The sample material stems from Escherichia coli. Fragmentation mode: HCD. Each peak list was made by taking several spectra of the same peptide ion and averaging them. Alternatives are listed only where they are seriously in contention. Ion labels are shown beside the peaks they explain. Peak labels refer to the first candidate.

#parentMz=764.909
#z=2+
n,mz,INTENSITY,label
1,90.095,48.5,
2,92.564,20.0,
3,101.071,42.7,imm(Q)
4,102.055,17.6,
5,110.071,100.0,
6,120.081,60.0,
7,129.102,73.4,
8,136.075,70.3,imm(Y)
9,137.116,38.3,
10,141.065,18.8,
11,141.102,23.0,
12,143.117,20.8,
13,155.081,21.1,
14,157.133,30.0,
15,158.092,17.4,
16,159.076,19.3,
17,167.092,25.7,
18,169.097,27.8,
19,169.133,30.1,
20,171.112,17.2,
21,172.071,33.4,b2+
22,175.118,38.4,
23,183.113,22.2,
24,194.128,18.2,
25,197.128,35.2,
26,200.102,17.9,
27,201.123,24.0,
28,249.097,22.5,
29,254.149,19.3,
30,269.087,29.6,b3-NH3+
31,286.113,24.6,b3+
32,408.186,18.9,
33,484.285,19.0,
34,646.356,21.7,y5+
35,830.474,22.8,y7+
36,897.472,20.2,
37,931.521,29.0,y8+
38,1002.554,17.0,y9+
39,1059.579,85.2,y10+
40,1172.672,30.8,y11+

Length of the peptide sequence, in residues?
15 residues long.

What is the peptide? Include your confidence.
GNNALGATALAQVYR[Label:13C(6)15N(4)] [0.99]

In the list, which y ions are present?
y5, y7, y8, y9, y10 and y11.

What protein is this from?
Phosphoribosylformylglycinamidine synthase (purL, P15254), residues 834 to 848.